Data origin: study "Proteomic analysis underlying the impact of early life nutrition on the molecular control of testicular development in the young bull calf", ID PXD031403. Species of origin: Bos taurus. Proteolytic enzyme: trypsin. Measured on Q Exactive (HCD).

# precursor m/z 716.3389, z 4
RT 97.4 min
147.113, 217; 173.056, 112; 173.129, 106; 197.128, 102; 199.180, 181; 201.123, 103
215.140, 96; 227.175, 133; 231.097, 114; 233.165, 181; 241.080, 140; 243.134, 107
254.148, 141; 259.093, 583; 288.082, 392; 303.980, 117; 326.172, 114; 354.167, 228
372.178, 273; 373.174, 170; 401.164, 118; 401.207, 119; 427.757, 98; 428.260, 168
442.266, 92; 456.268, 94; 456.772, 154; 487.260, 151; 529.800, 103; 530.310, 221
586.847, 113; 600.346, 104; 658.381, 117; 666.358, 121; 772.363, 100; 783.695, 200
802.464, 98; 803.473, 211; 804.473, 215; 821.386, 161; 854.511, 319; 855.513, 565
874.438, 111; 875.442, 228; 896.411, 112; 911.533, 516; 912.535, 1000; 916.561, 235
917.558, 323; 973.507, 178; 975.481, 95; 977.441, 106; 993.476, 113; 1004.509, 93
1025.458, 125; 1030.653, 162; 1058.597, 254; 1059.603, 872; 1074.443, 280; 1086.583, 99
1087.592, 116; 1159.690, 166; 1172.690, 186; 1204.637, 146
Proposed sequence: DGDLIATKEEFTAFLHPEEYDYMK, probability 0.90
Mods: none
Elemental formula: C130H188N28O43S
Backbone bonds with an ion: 6 of 23
Measured neutral mass: 2861.326 Da
Order not shown by the fragments: D1-G2, A6-H16, P17-M23
Fragment matches: 147.11 -> y1; 1074.44 -> y8; 783.70 -> y19^3+; 821.39 -> y20^3+; 173.06 -> b2; 288.08 -> b3; 401.16 -> b4; 373.17 -> a4
Likely also present: EEIFGPVQEILR, charge 2, m/z 715.39; its peaks: 259.09 -> b2; 372.18 -> b3; 854.51 -> y7; 911.53 -> y8; 1058.60 -> y9